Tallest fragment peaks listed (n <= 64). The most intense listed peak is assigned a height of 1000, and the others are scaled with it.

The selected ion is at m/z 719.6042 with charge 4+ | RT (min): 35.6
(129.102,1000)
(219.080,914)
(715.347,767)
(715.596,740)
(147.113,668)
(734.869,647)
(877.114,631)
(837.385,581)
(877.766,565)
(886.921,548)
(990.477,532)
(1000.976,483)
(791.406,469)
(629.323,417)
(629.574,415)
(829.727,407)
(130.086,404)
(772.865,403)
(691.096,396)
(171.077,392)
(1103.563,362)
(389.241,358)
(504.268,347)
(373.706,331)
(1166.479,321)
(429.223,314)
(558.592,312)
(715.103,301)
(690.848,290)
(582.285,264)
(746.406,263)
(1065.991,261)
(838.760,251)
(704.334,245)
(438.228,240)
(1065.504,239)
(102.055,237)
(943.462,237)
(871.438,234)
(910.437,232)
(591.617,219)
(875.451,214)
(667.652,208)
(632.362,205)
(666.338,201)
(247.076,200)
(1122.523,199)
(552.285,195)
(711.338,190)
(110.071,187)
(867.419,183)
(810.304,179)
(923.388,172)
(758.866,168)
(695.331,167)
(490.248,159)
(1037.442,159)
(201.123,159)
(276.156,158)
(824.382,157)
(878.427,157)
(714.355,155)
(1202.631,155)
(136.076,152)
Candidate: DMDYRELNEKIHEVLDENKDLEK
P(correct): 99%
PTMs: none | Monoisotopic mass: 2874.3706 Da | Organism: Methanococcus maripaludis | Measured neutral mass: 2874.388 Da | Residues the ladder does not order: Y4-E6
Labelled peaks: 102.055 immonium E; 110.071 immonium H; 129.102 y1-18; 130.086 y1-17; 136.076 immonium Y; 147.113 y1; 219.080 a2; 247.076 b2; 276.156 y2; 373.706 y6^2; 389.241 y3; 429.223 y7-18^2; 438.228 y7^2; 490.248 y12^3; 504.268 y4; 552.285 y9^2; 558.592 b13^3; 591.617 b14^3; 632.362 y5; 666.338 y11^2; 667.652 b16^3; 690.848 y22^4; 691.096 y22^4 iso1; 695.331 b11-18^2; 704.334 b11^2; 715.103 parent-18^4; 715.347 parent-17^4; 715.596 parent-17^4 iso1; 734.869 y12^2; 746.406 y6; 772.865 b12^2; 791.406 y13^2; 810.304 b6; 829.727 b20^3; 837.385 b13^2; 838.760 y20^3; 867.419 b21^3; 875.451 y7; 877.114 y21^3; 886.921 b14^2; 910.437 b22^3; 923.388 b7; 943.462 b15^2; 990.477 y8; 1000.976 b16^2; 1037.442 b8; 1065.504 b17^2; 1103.563 y9; 1122.523 b18^2; 1166.479 b9; 1202.631 y10

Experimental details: The study's record names Nitratidesulfovibrio vulgaris str. Hildenborough and Methanococcus maripaludis S2. Conditions of this sample: treatment: monoculture; material: whole cells; medium: CCMA medium, anaerobic, 37 °C; time: stationary phase. Proteins were subjected to digestion with trypsin. Instrument: Orbitrap Exploris 480 (fragmentation by HCD).